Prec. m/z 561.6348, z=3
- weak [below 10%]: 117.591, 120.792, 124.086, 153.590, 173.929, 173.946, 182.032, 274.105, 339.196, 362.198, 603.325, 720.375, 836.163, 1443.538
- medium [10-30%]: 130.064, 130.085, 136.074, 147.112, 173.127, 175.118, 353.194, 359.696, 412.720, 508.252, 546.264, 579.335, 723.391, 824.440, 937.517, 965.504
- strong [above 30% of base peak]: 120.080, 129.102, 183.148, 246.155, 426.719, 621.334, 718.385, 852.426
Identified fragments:
120.080  imm. F
175.118  y1
246.155  y2
353.194  b7-H2O++
359.696  y6++
362.198  b7++
426.719  b8++
508.252  y4
579.335  b5
603.325  y5-H2O
621.334  y5
718.385  y6
723.391  b7
824.440  a8
852.426  b8
937.517  a9
965.504  b9
Call: IRHTASGELPLFDAR, firm, 99%
Modifications: none
Elemental formula: C74H119N23O22
Matched intensity: 66%
Bond coverage: 8 of 14
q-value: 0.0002
Protein: Putative Nitrite oxidoreductase, cytochrome c containing membrane subunit (NITMOv2_3640, A0A0K2GHE3)
Protein's organism: Nitrospira moscoviensis
Precursor neutral mass: 1681.883 Da

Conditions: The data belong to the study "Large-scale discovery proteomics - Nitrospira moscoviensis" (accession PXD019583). Species sampled: Nitrospira moscoviensis. Recorded for this sample: run type: fraction series; strain: M-1; genome: NZ_CP011801.1; material: cells; medium: NOB mineral salts medium with nitrite; setting: membrane bioreactor, steady state; extract: soluble protein fraction, high pH reversed-phase fractionated; fraction: high pH fraction 5. Digested with trypsin. The instrument was Q Exactive.